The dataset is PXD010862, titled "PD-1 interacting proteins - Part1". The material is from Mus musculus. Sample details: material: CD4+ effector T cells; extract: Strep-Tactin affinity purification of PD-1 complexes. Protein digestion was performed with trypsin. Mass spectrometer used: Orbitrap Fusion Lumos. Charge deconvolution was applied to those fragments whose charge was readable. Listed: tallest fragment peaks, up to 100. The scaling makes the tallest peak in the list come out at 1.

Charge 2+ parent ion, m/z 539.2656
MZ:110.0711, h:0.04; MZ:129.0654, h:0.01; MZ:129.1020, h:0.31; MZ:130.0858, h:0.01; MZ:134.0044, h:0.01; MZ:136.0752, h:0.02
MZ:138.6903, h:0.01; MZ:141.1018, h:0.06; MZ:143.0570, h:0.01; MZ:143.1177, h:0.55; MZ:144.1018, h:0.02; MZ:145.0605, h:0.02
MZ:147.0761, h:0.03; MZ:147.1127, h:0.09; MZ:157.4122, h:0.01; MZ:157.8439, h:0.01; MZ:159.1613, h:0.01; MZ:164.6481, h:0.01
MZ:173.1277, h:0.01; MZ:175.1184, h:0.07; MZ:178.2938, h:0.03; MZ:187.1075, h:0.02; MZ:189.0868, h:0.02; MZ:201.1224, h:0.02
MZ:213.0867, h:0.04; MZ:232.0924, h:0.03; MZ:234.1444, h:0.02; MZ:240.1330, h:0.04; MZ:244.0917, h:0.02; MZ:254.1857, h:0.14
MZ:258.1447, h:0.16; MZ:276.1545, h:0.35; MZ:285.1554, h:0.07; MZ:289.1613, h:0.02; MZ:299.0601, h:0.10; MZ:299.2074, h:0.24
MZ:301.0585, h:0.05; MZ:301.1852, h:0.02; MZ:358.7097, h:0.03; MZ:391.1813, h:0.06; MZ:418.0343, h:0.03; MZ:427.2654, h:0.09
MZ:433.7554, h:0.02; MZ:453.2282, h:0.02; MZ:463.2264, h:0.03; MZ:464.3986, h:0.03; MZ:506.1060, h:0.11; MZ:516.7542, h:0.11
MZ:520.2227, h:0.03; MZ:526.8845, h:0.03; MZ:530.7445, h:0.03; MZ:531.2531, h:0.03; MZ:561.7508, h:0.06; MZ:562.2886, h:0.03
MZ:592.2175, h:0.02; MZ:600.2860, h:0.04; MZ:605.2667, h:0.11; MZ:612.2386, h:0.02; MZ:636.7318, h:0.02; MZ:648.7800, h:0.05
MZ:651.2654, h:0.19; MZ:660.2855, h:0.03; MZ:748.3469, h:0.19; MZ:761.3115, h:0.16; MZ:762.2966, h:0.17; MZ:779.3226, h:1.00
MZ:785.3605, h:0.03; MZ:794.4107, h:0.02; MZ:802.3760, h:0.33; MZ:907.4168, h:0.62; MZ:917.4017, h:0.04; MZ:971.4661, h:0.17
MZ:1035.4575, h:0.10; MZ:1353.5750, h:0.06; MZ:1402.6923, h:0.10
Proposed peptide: (cam)-LKQMEDEK (prob. 0.85)
Molecular formula: C44H76N12O17S; Calculated monoisotopic mass: 1076.5172 Da; Mass error: -0.5 ppm; Intensity explained: 63%; Bonds covered: 7 of 7; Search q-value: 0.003; From protein: Myosin-9 (Myh9, Q8VDD5); Precursor neutral mass: 1076.517 Da; Order not shown by the fragments: none
What each peak is: 129.1020 (y(1)-H2O), 130.0858 (y(1)-NH3), 143.1177 (a(1)), 147.1127 (y(1)), 258.1447 (y(2)-H2O), 276.1545 (y(2)), 299.2074 (b(2)), 391.1813 (y(3)), 427.2654 (b(3)), 520.2227 (y(4)), 651.2654 (y(5)), 761.3115 (y(6)-H2O), 762.2966 (y(6)-NH3), 779.3226 (y(6)), 802.3760 (b(6)), 907.4168 (y(7))